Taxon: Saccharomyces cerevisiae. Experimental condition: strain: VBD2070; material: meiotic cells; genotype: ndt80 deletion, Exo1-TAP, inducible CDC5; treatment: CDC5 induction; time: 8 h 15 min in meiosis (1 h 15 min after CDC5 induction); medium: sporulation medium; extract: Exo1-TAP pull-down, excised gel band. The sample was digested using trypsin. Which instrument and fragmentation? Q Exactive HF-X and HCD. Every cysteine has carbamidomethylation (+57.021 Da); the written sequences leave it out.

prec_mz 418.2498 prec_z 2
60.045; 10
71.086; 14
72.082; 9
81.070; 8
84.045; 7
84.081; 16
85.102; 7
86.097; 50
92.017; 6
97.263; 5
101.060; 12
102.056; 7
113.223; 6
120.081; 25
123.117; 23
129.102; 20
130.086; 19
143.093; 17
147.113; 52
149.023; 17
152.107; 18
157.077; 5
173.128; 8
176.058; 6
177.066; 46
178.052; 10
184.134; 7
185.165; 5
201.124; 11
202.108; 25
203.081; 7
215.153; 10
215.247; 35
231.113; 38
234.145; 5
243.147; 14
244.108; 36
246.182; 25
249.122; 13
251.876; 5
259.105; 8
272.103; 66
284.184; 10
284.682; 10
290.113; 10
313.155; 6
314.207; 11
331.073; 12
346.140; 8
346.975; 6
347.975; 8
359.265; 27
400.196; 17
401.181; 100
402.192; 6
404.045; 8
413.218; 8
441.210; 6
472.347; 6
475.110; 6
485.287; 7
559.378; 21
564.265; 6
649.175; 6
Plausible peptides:
1. EFSLLVK | 98%
Modifications: none; Calculated mass: 834.4851 Da; Precursor mass error: -0.1 ppm; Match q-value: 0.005; Organism: Saccharomyces cerevisiae; Precursor neutral mass: 834.485 Da; Residues the ladder does not order: E1-F2
Assigned peaks: 60.045 is S immonium; 72.082 is V immonium; 84.045 is E-H2O immonium; 84.081 is K-NH3 immonium; 86.097 is L/I immonium; 102.056 is a1; 120.081 is F immonium; 129.102 is y1-H2O; 130.086 is y1-NH3; 147.113 is y1; 246.182 is y2; 249.122 is a2; 259.105 is b2-H2O; 314.207 is int(SLL); 346.140 is b3-H2O; 359.265 is y3; 472.347 is y4; 559.378 is y5